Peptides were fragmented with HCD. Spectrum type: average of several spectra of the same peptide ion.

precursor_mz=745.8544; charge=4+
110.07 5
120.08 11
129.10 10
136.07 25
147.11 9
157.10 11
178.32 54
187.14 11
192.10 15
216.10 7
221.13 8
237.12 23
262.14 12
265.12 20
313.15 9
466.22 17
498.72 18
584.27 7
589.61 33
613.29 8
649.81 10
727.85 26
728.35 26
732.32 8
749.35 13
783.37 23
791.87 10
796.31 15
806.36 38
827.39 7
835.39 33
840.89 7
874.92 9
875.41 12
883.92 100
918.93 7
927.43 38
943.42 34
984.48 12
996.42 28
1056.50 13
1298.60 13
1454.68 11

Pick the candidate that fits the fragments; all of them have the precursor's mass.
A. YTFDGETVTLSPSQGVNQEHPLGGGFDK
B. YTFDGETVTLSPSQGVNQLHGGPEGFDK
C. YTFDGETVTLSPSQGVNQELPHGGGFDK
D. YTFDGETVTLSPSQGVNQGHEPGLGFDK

B, namely YTFDGETVTLSPSQGVNQLHGGPEGFDK. A count of matched b and y ions gives 14 for A, 17 for B, 14 for C and 14 for D.

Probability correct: 0.99
What each peak is: [(110.07, "immonium H"), (120.08, "immonium F"), (129.10, "y1-H2O"), (136.07, "immonium Y"), (147.11, "y1"), (157.10, "internal GV"), (216.10, "internal SQ"), (237.12, "a2"), (262.14, "y2"), (265.12, "b2"), (313.15, "internal PSQ"), (466.22, "y4"), (584.27, "y11-NH3++"), (589.61, "y17+++"), (649.81, "y12++"), (727.85, "y14++"), (728.35, "y14++ isotope"), (732.32, "y7-NH3"), (749.35, "y7"), (783.37, "y15-NH3++"), (791.87, "y15++"), (796.31, "b7-H2O"), (806.36, "y8"), (835.39, "y16++"), (874.92, "y17-H2O++"), (875.41, "y17-NH3++"), (883.92, "y17++"), (918.93, "y18-NH3++"), (927.43, "y18++"), (943.42, "y9"), (996.42, "b9-H2O"), (1056.50, "y10"), (1298.60, "y12"), (1454.68, "y14")]